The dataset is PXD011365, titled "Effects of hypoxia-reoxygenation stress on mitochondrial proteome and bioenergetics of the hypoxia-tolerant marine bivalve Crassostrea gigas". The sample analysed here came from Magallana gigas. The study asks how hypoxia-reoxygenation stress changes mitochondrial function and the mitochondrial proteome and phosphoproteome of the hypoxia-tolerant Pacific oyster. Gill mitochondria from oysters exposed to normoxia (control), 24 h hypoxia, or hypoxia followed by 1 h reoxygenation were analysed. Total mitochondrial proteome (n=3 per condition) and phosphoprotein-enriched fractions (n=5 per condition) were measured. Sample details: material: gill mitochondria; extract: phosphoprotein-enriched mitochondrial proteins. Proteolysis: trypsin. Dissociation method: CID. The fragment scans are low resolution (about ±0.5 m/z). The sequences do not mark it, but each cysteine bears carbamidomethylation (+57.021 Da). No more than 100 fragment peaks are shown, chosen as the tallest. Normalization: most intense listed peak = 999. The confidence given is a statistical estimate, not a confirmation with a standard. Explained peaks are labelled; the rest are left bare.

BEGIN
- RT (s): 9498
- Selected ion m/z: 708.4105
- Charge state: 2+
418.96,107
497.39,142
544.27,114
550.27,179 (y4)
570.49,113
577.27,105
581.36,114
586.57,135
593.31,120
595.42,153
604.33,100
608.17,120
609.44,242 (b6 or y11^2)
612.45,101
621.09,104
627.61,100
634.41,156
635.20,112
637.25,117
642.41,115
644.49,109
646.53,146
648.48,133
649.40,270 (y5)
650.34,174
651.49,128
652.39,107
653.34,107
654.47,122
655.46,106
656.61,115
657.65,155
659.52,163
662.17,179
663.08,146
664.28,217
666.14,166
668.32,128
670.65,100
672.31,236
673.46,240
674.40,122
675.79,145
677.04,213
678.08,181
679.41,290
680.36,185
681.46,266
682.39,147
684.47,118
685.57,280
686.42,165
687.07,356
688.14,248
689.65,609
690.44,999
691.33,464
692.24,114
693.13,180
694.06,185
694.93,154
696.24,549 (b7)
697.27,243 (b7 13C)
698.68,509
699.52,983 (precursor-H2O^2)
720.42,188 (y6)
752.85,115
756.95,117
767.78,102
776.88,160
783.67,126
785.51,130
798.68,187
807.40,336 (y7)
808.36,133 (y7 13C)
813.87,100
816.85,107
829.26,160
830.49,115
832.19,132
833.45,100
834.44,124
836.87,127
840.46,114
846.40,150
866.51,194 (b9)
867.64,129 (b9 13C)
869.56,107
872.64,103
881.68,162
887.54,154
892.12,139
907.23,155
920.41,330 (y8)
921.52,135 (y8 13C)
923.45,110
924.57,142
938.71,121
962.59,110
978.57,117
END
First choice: PTALLLSAVMMLR
Probability correct: 98%
Runners-up: none close
PTMs: none
Formula: C63H114N16O16S2
Precursor error: +1.7 ppm
Matched intensity: 21%
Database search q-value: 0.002
Residues the ladder does not order: P1-L5, M10-R13